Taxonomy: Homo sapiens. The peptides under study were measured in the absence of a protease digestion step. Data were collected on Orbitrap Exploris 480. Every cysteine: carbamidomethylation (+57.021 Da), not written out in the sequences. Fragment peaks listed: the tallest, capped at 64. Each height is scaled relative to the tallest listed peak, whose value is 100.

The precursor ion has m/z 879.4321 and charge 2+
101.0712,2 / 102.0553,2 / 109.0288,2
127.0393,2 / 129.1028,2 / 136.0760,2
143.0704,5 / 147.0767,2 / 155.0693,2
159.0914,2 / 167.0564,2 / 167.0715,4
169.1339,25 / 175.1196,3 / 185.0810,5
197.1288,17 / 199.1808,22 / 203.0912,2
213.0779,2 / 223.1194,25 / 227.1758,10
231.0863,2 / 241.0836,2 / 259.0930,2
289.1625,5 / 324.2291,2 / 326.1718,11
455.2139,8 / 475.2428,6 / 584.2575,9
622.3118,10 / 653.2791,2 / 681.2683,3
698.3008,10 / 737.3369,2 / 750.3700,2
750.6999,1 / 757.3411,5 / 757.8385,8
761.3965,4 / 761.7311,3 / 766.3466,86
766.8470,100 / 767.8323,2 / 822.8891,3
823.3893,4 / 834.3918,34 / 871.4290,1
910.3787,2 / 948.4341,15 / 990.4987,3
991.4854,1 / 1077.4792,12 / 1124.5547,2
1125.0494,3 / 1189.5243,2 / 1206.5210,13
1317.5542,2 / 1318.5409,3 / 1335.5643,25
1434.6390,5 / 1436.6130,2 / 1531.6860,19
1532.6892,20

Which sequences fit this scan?
IIPVEEENPDFWNR
Reliability: 0.99
Other contenders: nothing close

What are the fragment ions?
766.8470 y12++ isotope | 766.3466 y12++ | 834.3918 y6 | 169.1339 int. PV-CO | 1335.5643 y10 | 199.1808 a2 | 1532.6892 y12 isotope | 1531.6860 y12 | 197.1288 int. PV | 948.4341 y7 | 1206.5210 y9 | 1077.4792 y8 | 326.1718 int. PVE | 622.3118 y4 | 227.1758 b2 | 698.3008 int. PVEEEN | 584.2575 int. PVEEE | 757.8385 y12-NH3++ | 455.2139 int. PVEE | 475.2428 y3 | 1434.6390 y11 | 757.3411 y12-H2O++ | 289.1625 y2 | 823.3893 y13++ isotope | 175.1196 y1 | 822.8891 y13++ | 1318.5409 y10-NH3 | 737.3369 y5 | 1317.5542 y10-H2O | 102.0553 E immonium | 159.0914 W immonium | 241.0836 int. EE-H2O | 259.0930 int. EE | 324.2291 b3

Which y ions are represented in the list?
y1, y2, y3, y4, y5, y6, y7, y8, y9, y10, y11, y12 and y13.